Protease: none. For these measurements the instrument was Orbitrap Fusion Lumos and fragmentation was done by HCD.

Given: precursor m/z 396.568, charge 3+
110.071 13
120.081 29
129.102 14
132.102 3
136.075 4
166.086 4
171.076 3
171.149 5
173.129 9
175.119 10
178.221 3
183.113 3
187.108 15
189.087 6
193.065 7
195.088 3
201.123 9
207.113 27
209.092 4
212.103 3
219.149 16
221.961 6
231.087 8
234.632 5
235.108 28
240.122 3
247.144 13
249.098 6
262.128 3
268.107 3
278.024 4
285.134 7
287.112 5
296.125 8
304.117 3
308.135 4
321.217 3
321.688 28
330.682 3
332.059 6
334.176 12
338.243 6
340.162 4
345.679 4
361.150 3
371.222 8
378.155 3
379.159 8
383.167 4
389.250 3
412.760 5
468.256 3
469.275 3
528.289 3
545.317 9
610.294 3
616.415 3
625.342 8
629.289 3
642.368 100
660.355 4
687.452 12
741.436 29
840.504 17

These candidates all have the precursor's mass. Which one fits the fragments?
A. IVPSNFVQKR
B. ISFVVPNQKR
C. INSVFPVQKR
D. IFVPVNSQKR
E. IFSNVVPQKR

Final answer: B, ISFVVPNQKR. Looking at matched b and y ions, we get 1 for A, 8 for B, 1 for C, 1 for D and 2 for E.

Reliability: confident
Explained peaks:
ion	m/z
y5	642.368
y6	741.436
immonium F	120.081
y5++	321.688
int SF	235.108
int SF-CO	207.113
y7	840.504
int FV-CO	219.149
int FV	247.144
int SFV	334.176
y1	175.119
a2	173.129
b2	201.123
y4	545.317
y5-NH3	625.342
y6++	371.222
int PNQ	340.162
int PNQK	468.256
b2-H2O	183.113
y4-NH3	528.289
int PN	212.103